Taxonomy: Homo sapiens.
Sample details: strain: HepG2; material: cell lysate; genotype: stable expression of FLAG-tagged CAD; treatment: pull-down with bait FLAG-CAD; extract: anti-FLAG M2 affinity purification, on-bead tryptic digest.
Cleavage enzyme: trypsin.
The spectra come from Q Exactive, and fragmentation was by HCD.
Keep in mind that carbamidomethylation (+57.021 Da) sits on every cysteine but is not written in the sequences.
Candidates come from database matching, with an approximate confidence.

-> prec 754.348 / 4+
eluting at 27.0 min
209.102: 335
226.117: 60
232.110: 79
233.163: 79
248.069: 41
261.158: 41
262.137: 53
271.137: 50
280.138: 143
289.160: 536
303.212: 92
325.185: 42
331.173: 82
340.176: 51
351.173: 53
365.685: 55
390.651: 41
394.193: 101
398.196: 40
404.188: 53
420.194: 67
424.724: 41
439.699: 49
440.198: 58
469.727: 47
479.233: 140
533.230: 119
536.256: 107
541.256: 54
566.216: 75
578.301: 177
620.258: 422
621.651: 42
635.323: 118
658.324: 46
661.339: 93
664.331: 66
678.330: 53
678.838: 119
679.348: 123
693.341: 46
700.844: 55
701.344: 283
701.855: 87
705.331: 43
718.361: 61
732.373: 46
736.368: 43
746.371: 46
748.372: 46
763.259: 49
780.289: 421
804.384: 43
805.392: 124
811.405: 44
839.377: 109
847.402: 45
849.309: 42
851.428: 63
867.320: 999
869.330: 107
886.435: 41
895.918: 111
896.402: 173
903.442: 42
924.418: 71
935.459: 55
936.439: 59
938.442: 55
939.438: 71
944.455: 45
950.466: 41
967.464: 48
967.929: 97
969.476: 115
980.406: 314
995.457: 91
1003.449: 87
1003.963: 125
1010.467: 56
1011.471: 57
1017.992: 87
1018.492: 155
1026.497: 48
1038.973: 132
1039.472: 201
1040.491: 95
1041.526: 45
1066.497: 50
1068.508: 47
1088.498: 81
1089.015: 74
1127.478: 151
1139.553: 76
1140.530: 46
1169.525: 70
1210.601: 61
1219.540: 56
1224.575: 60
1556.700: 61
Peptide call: unassigned